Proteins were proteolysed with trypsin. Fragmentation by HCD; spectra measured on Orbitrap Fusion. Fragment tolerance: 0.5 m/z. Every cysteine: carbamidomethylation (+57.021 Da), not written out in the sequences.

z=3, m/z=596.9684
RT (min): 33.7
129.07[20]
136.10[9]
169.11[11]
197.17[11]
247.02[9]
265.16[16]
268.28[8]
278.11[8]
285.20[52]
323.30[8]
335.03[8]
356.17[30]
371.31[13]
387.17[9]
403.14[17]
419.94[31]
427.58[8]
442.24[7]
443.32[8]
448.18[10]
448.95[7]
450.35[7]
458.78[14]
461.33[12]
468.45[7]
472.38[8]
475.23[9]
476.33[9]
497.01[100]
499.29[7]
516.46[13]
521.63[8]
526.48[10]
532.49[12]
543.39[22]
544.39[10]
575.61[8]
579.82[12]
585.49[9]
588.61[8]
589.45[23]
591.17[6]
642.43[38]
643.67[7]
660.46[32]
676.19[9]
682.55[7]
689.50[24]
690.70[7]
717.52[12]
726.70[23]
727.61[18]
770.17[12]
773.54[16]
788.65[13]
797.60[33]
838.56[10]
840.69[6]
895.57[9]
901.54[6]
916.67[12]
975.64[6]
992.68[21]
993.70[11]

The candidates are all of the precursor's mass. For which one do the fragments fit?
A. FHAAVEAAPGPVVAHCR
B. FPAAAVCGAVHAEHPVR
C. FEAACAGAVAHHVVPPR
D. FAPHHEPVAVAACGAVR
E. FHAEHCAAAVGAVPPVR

A
Per candidate, the matched b and y ions number 21 for A, 4 for B, 3 for C, 1 for D and 6 for E.

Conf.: 0.99
Fragment matches: 497.01 is y9^2+, 285.20 is b2, 642.43 is y5, 797.60 is b8, 419.94 is y7^2+, 356.17 is b3, 543.39 is y4, 992.68 is y9, 371.31 is y6^2+, 717.52 is y14^2+, 532.49 is y10^2+, 993.70 is y9 M+1, 838.56 is y7, 544.39 is y4 M+1, 448.18 is b9^2+ or y8^2+, 526.48 is b5, 895.57 is y8, 427.58 is b4, 472.38 is y3, 591.17 is precursor-H2O^3+, 975.64 is y9-NH3